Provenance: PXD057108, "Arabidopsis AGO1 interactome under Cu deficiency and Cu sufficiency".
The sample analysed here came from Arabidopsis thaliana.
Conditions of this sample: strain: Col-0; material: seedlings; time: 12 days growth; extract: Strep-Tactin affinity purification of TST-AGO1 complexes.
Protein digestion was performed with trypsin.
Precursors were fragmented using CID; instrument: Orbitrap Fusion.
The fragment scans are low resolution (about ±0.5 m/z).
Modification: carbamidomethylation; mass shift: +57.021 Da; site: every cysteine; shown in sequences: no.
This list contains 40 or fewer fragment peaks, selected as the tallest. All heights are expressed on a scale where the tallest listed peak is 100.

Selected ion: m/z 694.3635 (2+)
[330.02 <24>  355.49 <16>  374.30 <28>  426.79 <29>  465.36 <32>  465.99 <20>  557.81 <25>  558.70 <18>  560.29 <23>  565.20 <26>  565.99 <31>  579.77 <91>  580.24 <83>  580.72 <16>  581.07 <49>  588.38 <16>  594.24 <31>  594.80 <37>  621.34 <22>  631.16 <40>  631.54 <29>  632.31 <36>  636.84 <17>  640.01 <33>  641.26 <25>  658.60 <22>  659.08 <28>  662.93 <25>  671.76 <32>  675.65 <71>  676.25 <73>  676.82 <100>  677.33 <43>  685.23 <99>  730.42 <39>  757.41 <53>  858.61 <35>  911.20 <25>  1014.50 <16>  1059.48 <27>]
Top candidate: AEEEAKVAADKAR [99%]
Modified residues: none
Calculated monoisotopic mass: 1386.7103 Da
Cleavages seen: 7 of 12
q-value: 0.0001
Explained peaks:
  374.30 y3
  465.36 y9++
  560.29 y5
  631.54 y6
  659.08 y12++
  685.23 parent-H2O++
  730.42 y7
  757.41 b7
  858.61 y8
  1014.50 b10